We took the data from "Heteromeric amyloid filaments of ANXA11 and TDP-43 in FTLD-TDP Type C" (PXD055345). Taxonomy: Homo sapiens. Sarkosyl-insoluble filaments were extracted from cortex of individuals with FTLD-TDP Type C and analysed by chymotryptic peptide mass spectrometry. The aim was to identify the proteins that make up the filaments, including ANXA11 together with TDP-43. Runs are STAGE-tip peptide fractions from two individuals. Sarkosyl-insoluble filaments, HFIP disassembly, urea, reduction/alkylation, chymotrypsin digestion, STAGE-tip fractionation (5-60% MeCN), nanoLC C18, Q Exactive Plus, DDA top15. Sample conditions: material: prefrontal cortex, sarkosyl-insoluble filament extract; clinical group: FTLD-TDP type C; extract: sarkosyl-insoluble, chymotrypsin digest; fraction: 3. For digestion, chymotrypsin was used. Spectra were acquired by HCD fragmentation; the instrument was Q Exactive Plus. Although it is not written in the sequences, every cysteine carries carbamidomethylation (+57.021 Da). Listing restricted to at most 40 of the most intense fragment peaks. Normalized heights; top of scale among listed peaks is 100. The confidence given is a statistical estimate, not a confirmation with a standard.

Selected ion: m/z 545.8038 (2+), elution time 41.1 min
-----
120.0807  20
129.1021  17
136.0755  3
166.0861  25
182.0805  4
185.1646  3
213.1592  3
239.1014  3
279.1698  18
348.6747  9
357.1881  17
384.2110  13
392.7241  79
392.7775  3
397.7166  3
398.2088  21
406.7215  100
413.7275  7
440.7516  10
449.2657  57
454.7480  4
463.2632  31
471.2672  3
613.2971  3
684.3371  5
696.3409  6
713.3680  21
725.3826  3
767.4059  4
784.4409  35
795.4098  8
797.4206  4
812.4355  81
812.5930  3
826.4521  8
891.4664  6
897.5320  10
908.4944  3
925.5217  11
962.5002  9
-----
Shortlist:
#1 KADRAGNVIF (prob. 99%)
Calculated mass: 1089.5931 Da | Backbone bonds with an ion: 6 of 9 | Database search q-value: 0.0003 | Order not shown by the fragments: D3-R4, A5-N7
Ion assignments: imm(F) (120.0807); y1 (166.0861); int VI-CO (185.1646); int VI (213.1592); y2 (279.1698); b7-NH3++ (348.6747); b7++ (357.1881); b8-H2O++ (397.7166); b8-NH3++ (398.2088); b8++ (406.7215); b9-NH3++ (454.7480); b9++ (463.2632); b4 (471.2672); b7-NH3 (696.3409); b7 (713.3680); a8 (784.4409); b8-NH3 (795.4098); b8 (812.4355); y8 (891.4664); b9-NH3 (908.4944); b9 (925.5217); y9 (962.5002)